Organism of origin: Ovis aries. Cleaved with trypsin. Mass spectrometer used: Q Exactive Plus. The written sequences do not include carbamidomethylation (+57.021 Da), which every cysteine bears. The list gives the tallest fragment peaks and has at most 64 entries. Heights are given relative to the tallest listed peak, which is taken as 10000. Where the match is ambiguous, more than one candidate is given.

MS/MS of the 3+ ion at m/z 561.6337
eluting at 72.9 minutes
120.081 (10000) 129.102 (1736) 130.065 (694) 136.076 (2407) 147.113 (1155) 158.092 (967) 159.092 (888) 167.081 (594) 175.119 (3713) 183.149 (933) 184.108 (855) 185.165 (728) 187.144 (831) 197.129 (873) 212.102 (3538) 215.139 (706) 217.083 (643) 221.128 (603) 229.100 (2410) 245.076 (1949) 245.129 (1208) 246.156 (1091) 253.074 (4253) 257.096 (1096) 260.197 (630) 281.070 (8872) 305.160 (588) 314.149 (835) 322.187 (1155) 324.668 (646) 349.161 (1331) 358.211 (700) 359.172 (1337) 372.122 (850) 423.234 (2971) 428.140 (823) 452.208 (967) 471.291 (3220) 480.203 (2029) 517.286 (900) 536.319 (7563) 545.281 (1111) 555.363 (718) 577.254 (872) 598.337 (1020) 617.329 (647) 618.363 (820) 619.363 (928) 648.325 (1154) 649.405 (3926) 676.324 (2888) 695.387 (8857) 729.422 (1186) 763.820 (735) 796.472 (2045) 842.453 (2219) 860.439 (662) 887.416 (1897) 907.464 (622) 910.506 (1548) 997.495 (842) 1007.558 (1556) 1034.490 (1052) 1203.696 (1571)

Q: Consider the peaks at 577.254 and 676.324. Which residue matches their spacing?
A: Spacing 99.070 -> valine (V), residue mass 99.068.

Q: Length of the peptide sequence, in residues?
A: Number of residues: 14.

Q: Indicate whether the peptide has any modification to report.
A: No modification to report.

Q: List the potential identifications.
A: MPNHPVPNFLLTFR
Match probability: 99%
Next best: none in contention

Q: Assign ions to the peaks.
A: 175.119: y1 | 322.187: y2 | 423.234: y3 | 536.319: y4 | 649.405: y5 | 796.472: y6 | 910.506: y7 | 1007.558: y8 | 1203.696: y10 | 229.100: b2 | 480.203: b4 | 577.254: b5 | 676.324: b6 | 887.416: b8 | 1034.490: b9 | 158.092: y1-NH3 | 305.160: y2-NH3 | 452.208: a4 | 648.325: a6 | 184.108: internal-PN-CO | 187.144: internal-LT-CO | 197.129: internal-PV | 212.102: internal-PN | 215.139: internal-LT | 349.161: internal-PNH | 359.172: internal-PNF | 545.281: internal-PNHPV | 120.081: immonium F

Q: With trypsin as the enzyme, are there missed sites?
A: No site was missed.

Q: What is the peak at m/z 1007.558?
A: The ion observed at m/z 1007.558 is y8. It represents the last 8 residues (PNFLLTFR), charge 1+.